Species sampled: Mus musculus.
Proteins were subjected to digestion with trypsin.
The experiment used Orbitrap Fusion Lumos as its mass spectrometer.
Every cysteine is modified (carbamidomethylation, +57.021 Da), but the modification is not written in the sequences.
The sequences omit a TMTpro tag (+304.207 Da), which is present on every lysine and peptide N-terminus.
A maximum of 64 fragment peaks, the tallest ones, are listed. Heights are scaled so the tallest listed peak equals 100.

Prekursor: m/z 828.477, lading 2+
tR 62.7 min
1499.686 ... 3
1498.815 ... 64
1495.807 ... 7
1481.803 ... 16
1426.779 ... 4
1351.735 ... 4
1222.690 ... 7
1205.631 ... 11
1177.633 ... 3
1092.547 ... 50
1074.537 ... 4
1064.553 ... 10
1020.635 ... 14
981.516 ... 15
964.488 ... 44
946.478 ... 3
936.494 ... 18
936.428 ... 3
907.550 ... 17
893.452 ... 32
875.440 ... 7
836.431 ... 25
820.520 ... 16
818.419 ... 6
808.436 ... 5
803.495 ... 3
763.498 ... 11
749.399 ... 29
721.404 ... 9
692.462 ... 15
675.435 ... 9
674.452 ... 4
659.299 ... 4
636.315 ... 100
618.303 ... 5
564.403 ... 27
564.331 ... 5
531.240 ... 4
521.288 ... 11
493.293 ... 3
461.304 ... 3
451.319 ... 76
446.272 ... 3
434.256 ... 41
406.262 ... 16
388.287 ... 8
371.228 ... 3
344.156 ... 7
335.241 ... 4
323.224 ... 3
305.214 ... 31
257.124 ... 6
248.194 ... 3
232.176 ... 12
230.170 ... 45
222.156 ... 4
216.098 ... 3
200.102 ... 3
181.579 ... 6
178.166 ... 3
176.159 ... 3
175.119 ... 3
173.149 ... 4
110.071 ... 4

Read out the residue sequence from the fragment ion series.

Neutral precursor mass: 1654.939 Da, from m/z 828.477 at charge 2+.

Beginning at water plus a proton (19.018), read the y ions from the C-terminus:
y1 451.319: +432.301 = K(+304.21)
y2 564.403: +113.084 = L/I
y3 692.462: +128.059 = Q
y4 763.498: +71.036 = A
y5 820.520: +57.022 = G
y6 907.550: +87.030 = S
y7 1020.635: +113.085 = L/I
y9 1222.690: +202.055 = perhaps D + S (order unknown)
From the last y ion up to MH+: 433.26 = E with the terminal +304.21

Starting from a proton (1.007), the b series reads from the N-terminus:
b1 434.256: +433.249 = E with the terminal +304.21
b2 521.288: +87.032 = S
b3 636.315: +115.027 = D
b4 749.399: +113.084 = L/I
b5 836.431: +87.032 = S
b6 893.452: +57.021 = G
b7 964.488: +71.036 = A
b8 1092.547: +128.059 = Q
b9 1205.631: +113.084 = L/I
Mass difference, last b ion to MH+ minus H2O: 432.31 = K(+304.21)

The spectrum is assigned to ESDLSGAQIK, calculated mass 1654.939 Da. The ladders do not distinguish L from I.

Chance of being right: 99%
Peak labels: 200.102 (internal AQ), 216.098 (internal SGA), 257.124 (internal GAQ), 305.214 (tag ion), 344.156 (internal SGAQ), 406.262 (a1), 434.256 (b1), 451.319 (y1), 493.293 (a2), 521.288 (b2), 564.403 (y2), 618.303 (b3-H2O), 636.315 (b3), 674.452 (y3-H2O), 675.435 (y3-NH3), 692.462 (y3), 721.404 (a4), 749.399 (b4), 763.498 (y4), 803.495 (y5-NH3), 808.436 (a5), 818.419 (b5-H2O), 820.520 (y5), 836.431 (b5), 875.440 (b6-H2O), 893.452 (b6), 907.550 (y6), 936.494 (a7), 946.478 (b7-H2O), 964.488 (b7), 1020.635 (y7), 1064.553 (a8), 1074.537 (b8-H2O), 1092.547 (b8), 1177.633 (a9), 1205.631 (b9), 1222.690 (y9)